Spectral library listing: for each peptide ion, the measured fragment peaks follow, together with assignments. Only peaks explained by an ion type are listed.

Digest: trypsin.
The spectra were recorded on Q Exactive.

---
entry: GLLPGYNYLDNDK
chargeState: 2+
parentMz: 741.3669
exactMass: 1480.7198
masses: [599.7717, 1198.5369, 171.1127, 143.1179, 136.0757, 1101.4832, 155.0814, 129.1023, 604.2940, 881.3998, 491.2083, 767.3532, 376.1819, 147.1126, 432.1880, 318.1450, 1044.4590, 130.0866, 595.2487, 284.1960, 278.1119, 262.1392, 127.0866, 1181.5032, 591.2565, 708.3307]
heights: [100, 81, 78, 64, 48, 46, 44, 38, 35, 31, 30, 29, 28, 22, 21, 19, 17, 17, 16, 14, 14, 13, 12, 10, 10, 9]
ion: ["y10^2", "y10", "b2", "a2", "imm Y", "y9", "internal PG", "y1-H2O", "y5", "y7", "y4", "y6", "y3", "y1", "internal PGYN", "internal PGY", "y8", "y1-NH3", "internal PGYNY", "b3", "internal YN", "y2", "internal PG-CO", "y10-NH3", "y10-NH3^2", "internal PGYNYL"]
Match probability: 0.99

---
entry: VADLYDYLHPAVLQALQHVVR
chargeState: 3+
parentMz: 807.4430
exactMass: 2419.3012
masses: [1330.7954, 286.1395, 171.1127, 822.4930, 1011.5494, 950.5512, 734.4297, 930.5199, 1063.6393, 666.4041, 665.9006, 638.3726, 1125.6086, 510.3154, 751.4567, 1467.8579, 930.0181, 1161.6260, 873.0046, 529.2385, 1233.7423, 175.1189, 392.1815, 442.1595, 414.2126, 1313.7650, 235.1194, 300.1553, 872.5089, 268.1654, 507.2078, 1161.1235]
heights: [100, 65, 19, 18, 17, 16, 16, 16, 16, 15, 14, 13, 13, 12, 12, 12, 12, 11, 9, 9, 9, 8, 8, 8, 7, 7, 7, 7, 7, 6, 6, 6]
ion: ["y12", "b3", "b2", "y7", "y17^2", "y8", "y13^2", "y16^2 isotope", "y9", "y12^2 isotope", "y12^2", "y5", "y19^2", "y4", "y6", "y13", "y16^2", "y20^2 isotope", "y15^2 isotope", "internal DYLH", "y11", "y1", "internal DLY", "internal YDY", "internal YLH", "y12-NH3", "internal HP", "internal ADL", "y15^2", "internal PAV", "internal DLYD", "y20^2"]
Match probability: 0.99

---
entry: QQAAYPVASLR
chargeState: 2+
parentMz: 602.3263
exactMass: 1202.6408
masses: [86.0969, 642.3923, 311.1339, 136.0757, 593.3210, 175.1183, 240.0973, 947.5272, 84.0447, 805.4568, 239.1131, 101.0710, 382.1705, 876.4874, 158.0924, 446.2683]
heights: [100, 80, 68, 39, 37, 33, 30, 28, 26, 25, 24, 19, 17, 17, 6, 6]
ion: ["imm L/I", "y6", "b3-NH3", "imm Y", "precursor-H2O^2", "y1", "b2-NH3", "y9", "imm Q-NH3", "y7", "b2-H2O", "a1", "b4-NH3", "y8", "y1-NH3", "y4"]
Match probability: 0.99

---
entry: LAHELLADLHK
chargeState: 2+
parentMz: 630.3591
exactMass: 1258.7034
masses: [110.0716, 129.1021, 147.1127, 130.0863, 538.2982, 209.1038, 322.1867, 284.1718, 267.1072, 451.2289, 397.2553, 266.1609, 251.1499, 809.4802, 938.5215, 863.4536, 696.4016, 583.3181, 304.1759, 564.3087, 621.8503]
heights: [100, 17, 15, 15, 13, 13, 11, 9, 8, 8, 6, 6, 6, 6, 6, 5, 5, 5, 5, 4, 4]
ion: ["imm H", "y1-H2O", "y1", "y1-NH3", "y9^2", "internal AH", "b3", "y2", "internal HE", "b4", "y3", "y2-H2O", "internal LH", "y7", "y8", "b8", "y6", "y5", "b3-H2O", "b5", "precursor-NH3^2"]
Match probability: 0.99